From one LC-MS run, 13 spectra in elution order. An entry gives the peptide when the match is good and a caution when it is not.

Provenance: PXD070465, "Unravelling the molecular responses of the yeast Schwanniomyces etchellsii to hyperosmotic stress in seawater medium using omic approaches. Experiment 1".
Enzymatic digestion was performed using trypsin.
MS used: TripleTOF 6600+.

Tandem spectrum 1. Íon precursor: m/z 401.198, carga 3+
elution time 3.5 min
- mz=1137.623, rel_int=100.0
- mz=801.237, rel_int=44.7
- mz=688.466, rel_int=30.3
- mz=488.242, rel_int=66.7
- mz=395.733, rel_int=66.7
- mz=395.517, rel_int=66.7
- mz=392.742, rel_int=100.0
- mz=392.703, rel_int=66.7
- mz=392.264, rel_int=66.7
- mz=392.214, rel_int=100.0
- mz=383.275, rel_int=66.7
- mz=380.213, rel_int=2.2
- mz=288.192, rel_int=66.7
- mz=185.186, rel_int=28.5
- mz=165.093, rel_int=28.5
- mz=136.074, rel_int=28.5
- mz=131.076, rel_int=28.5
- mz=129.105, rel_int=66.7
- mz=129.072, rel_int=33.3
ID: not identified

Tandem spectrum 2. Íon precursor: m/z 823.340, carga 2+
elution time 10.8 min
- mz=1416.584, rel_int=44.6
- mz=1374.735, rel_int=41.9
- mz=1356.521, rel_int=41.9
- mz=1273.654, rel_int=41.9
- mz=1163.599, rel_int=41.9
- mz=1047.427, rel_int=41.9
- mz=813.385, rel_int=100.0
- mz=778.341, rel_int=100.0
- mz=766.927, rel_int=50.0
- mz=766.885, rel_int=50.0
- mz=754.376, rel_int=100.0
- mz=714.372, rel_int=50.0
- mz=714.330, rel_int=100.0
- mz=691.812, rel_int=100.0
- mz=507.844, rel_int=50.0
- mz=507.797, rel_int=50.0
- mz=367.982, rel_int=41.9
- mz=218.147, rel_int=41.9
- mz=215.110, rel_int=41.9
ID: unknown

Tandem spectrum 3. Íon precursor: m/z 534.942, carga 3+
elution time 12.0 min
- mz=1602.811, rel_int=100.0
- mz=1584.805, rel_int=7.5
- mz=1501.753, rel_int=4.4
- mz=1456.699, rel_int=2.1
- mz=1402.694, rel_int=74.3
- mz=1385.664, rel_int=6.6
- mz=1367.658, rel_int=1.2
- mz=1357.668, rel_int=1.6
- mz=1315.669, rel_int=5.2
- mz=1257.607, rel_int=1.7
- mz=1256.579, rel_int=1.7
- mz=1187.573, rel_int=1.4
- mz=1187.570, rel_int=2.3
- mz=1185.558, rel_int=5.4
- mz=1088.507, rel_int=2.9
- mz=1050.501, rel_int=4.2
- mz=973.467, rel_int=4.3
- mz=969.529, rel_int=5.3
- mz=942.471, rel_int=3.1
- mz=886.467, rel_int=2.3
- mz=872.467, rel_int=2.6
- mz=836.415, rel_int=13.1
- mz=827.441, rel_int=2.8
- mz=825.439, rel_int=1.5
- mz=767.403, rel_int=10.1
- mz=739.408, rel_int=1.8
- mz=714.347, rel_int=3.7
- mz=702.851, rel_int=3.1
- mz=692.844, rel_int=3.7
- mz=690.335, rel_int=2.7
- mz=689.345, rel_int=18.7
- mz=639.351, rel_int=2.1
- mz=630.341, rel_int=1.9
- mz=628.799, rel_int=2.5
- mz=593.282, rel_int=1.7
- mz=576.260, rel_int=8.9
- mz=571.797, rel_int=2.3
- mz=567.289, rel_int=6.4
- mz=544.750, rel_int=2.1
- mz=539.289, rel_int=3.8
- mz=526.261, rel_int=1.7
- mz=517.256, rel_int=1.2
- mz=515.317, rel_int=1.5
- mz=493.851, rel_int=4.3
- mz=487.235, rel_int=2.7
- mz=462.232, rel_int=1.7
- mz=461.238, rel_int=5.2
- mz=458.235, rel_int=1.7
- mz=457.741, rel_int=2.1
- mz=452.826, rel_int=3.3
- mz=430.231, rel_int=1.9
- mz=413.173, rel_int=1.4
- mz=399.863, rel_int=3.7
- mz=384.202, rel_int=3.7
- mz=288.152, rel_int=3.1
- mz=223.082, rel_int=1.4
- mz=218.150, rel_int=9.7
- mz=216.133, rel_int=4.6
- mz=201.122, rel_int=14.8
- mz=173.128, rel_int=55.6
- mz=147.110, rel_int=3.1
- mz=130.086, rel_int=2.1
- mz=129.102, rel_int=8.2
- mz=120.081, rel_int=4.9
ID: TSGNQLRSEDPSALK
Confidence: uncertain, 45%
Fragment annotation:
m/z 129.10: y1-H2O
m/z 130.09: y1-NH3
m/z 147.11: y1
m/z 201.12: y4-NH3++
m/z 487.24: b9++
m/z 515.32: y5
m/z 544.75: b10++
m/z 593.28: b11++
m/z 630.34: y6
m/z 973.47: b9
m/z 1088.51: b10
m/z 1185.56: b11
m/z 1456.70: b14
m/z 1501.75: y14
m/z 1602.81: p

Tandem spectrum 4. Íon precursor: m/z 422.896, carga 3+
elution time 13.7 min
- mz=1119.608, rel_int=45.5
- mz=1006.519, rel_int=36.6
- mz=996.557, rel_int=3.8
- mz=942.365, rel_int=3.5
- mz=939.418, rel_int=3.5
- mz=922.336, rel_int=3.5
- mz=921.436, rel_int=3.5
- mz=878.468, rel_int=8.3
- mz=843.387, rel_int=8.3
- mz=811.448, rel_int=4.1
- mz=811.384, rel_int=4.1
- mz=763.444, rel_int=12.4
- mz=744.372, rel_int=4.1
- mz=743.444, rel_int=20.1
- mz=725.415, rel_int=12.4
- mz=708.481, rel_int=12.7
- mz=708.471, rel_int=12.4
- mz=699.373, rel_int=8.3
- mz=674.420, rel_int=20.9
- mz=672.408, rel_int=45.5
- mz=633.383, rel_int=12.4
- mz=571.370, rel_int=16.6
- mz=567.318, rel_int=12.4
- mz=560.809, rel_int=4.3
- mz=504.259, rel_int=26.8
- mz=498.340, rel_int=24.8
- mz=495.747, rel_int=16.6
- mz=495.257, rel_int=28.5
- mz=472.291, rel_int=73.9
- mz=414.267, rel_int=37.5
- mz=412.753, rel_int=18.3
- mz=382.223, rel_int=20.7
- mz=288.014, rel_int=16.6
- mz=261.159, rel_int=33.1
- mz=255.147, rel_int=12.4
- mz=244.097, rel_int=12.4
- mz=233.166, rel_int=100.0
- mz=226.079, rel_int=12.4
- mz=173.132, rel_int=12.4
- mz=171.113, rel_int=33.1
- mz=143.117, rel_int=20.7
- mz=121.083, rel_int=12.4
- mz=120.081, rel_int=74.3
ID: FLQDPVKYEK
Confidence: favoured, 75%
Fragment annotation:
m/z 120.08: immonium F
m/z 121.08: immonium F M+1
m/z 233.17: a2
m/z 261.16: b2
m/z 382.22: y6++
m/z 495.26: y8-NH3++
m/z 567.32: y4
m/z 763.44: y6
m/z 811.45: b7-NH3
m/z 878.47: y7
m/z 1006.52: y8
m/z 1119.61: y9

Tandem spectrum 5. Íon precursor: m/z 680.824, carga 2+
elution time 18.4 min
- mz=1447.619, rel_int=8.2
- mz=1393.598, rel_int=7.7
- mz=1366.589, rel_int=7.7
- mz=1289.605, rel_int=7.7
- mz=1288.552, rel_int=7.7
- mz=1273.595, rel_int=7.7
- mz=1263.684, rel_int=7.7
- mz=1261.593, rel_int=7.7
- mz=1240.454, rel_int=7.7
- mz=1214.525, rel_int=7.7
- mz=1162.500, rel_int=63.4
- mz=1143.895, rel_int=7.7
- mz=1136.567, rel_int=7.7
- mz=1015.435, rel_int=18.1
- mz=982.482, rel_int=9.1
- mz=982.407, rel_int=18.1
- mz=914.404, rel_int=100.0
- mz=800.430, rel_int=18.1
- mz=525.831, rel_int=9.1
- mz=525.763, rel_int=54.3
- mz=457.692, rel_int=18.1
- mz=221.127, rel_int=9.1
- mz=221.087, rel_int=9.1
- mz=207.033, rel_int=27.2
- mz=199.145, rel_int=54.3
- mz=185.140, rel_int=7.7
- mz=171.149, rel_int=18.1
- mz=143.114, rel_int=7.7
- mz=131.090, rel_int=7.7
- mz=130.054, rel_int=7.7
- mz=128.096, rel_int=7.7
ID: VVFTPDNDYYK
Confidence: favoured, 80%
Fragment annotation:
m/z 171.15: a2
m/z 199.15: b2
m/z 457.69: y7++
m/z 914.40: y7
m/z 1015.44: y8
m/z 1162.50: y9
m/z 1214.53: b10
m/z 1261.59: y10

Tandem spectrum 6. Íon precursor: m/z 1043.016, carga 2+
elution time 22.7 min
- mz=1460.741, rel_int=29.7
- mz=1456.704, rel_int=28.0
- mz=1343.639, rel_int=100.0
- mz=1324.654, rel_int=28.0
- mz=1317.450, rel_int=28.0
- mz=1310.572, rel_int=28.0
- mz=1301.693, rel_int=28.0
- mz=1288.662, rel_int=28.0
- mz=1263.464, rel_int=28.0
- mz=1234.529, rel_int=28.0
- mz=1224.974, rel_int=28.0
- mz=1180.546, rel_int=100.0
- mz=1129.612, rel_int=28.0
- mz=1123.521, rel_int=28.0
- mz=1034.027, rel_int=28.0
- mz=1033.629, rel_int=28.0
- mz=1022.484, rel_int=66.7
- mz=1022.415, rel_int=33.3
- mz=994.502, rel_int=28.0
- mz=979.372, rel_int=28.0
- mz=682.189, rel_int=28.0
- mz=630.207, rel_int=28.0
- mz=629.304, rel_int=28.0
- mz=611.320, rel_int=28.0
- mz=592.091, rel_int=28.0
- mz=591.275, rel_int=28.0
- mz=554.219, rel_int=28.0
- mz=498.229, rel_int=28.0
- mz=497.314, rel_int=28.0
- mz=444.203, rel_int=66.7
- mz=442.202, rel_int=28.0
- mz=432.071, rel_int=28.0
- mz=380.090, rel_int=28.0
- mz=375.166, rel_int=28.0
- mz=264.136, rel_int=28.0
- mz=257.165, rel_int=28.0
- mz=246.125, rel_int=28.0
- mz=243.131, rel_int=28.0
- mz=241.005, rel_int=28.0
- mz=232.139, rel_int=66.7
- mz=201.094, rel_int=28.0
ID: unassigned

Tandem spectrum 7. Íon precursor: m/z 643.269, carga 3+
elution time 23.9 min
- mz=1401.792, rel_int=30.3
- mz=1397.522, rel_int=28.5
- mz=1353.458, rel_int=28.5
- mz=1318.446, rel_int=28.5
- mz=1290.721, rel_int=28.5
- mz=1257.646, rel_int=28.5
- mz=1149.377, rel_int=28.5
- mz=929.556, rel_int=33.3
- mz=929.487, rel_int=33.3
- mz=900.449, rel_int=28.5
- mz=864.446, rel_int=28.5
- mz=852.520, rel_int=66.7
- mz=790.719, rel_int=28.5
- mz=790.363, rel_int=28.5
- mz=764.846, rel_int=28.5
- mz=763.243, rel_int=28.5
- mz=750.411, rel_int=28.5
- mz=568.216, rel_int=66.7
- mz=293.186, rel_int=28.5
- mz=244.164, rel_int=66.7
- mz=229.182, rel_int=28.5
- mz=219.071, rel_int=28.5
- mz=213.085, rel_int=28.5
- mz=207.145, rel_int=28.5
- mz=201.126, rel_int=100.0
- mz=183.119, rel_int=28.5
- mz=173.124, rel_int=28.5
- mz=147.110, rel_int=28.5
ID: no confident match

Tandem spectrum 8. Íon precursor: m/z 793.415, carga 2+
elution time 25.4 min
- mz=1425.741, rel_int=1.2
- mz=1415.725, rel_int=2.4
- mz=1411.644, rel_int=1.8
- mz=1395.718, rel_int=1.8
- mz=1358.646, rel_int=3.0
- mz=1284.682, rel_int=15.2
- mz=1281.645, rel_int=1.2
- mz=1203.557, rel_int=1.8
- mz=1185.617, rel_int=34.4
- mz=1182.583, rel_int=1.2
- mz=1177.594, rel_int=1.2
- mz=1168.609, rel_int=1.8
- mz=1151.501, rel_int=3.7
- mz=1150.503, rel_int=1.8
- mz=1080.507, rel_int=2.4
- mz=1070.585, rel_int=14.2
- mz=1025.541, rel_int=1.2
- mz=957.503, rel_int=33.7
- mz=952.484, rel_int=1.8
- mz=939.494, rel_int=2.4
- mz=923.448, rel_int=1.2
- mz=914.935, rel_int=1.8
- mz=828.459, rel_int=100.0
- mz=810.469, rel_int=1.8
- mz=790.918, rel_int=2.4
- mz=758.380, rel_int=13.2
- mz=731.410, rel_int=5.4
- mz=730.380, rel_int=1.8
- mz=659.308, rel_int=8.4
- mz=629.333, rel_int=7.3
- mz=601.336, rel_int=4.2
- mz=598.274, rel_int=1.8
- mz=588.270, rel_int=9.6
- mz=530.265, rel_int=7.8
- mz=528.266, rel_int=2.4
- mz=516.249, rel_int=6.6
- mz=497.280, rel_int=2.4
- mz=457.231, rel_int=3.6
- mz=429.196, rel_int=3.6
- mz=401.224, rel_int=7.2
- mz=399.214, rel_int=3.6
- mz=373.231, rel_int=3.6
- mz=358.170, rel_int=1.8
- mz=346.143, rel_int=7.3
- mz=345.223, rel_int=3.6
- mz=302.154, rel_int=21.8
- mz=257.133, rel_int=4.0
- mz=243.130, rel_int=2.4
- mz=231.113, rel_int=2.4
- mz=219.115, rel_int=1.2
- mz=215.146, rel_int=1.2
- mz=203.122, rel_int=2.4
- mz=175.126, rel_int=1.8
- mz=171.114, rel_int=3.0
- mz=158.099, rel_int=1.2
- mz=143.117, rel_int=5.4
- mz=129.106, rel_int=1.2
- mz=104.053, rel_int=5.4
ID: unknown

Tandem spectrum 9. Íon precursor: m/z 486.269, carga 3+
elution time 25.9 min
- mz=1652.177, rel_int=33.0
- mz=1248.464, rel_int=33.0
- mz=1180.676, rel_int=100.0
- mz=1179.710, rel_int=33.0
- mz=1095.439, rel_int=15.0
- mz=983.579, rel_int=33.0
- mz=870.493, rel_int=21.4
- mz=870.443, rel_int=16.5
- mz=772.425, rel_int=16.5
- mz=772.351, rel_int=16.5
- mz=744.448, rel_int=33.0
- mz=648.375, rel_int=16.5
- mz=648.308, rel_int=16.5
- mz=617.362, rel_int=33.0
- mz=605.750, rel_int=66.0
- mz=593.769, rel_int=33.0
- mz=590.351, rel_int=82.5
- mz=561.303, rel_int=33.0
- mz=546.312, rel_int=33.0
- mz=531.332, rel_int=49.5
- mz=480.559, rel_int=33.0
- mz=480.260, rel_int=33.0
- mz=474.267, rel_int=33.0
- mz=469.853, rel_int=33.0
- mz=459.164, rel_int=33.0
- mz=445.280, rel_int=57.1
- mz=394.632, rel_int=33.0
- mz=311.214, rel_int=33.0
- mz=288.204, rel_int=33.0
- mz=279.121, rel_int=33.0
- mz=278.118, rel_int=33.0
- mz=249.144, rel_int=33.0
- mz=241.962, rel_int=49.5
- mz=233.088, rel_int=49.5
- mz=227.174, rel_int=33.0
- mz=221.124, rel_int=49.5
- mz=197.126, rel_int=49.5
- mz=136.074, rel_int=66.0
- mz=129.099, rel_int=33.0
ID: YNPVIVFSFSKR
Confidence: uncertain, 40%
Fragment annotation:
m/z 136.07: immonium Y
m/z 278.12: b2
m/z 590.35: y10++
m/z 870.49: y7
m/z 983.58: y8
m/z 1179.71: y10

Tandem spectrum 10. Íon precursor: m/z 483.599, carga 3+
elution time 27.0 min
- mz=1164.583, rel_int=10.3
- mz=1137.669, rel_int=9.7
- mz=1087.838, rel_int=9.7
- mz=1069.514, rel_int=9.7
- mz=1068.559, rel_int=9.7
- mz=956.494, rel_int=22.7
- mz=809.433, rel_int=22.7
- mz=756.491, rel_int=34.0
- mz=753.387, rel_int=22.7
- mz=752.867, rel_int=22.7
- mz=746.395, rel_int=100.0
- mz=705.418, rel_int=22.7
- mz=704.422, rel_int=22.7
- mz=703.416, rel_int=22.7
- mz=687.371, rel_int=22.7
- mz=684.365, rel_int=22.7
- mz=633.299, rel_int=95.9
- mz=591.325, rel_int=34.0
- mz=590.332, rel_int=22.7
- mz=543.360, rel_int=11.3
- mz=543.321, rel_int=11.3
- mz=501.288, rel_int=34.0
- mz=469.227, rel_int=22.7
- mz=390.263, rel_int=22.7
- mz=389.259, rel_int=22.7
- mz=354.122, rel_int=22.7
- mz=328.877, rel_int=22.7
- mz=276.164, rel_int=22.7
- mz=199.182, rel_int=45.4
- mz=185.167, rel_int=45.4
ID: KGAFNDLLNSITR
Confidence: probable, 85%
Elemental formula: C63H105N19O20
Fragment annotation:
m/z 276.16: y2
m/z 389.26: y3
m/z 590.33: y5
m/z 633.30: b6
m/z 703.42: y6
m/z 746.40: b7
m/z 956.49: b9-NH3

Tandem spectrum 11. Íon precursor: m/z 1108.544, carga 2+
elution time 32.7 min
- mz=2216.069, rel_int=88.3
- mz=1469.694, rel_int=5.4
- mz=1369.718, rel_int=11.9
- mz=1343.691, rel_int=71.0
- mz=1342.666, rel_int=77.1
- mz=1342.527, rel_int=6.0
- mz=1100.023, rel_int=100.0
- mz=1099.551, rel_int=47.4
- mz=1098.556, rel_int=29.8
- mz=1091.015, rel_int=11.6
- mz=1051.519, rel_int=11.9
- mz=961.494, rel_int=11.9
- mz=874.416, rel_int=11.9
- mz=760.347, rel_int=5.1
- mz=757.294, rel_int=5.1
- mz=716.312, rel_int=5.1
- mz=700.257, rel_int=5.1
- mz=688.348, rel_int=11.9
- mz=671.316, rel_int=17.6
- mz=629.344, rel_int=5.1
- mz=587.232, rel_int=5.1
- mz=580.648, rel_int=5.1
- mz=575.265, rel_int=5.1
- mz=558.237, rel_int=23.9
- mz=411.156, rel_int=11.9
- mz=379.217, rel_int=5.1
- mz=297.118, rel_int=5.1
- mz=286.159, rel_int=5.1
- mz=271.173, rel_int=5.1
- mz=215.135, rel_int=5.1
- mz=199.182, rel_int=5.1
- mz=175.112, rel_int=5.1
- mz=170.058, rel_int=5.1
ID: no confident match

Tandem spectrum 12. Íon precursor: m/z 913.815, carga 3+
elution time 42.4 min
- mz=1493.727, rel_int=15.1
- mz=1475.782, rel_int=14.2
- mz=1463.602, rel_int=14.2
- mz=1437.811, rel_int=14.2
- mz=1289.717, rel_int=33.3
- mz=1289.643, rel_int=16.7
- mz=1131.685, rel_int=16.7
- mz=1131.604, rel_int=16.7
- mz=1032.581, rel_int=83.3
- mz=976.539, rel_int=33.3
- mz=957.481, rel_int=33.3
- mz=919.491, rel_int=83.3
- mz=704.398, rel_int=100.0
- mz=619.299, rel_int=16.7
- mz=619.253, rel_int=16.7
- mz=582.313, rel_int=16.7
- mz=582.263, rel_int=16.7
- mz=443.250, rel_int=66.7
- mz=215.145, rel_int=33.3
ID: TLIDLTC(cam)GTIGGTFGTVLNTPFDVVK
Confidence: uncertain, 60%
Fragment annotation:
m/z 443.25: b4
m/z 704.40: y6
m/z 919.49: y8
m/z 957.48: b9-H2O
m/z 1032.58: y9
m/z 1289.72: y12

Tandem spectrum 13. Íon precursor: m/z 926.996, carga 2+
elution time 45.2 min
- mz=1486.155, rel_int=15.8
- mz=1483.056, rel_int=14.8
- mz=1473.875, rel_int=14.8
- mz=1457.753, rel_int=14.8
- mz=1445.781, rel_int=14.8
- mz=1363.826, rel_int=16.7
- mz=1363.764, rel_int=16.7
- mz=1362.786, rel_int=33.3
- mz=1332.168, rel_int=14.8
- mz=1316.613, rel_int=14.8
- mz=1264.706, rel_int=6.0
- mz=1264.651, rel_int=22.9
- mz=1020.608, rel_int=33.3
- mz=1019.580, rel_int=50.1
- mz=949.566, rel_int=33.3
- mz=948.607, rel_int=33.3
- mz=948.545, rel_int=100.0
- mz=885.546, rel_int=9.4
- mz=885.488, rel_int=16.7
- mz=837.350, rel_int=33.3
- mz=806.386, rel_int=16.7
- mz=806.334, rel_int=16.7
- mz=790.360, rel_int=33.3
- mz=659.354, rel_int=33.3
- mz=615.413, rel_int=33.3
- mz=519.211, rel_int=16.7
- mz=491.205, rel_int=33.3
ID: VFDEVMLAPLALFYPK
Confidence: uncertain, 60%
Fragment annotation:
m/z 491.21: b4
m/z 948.55: y8
m/z 1019.58: y9
m/z 1362.79: y12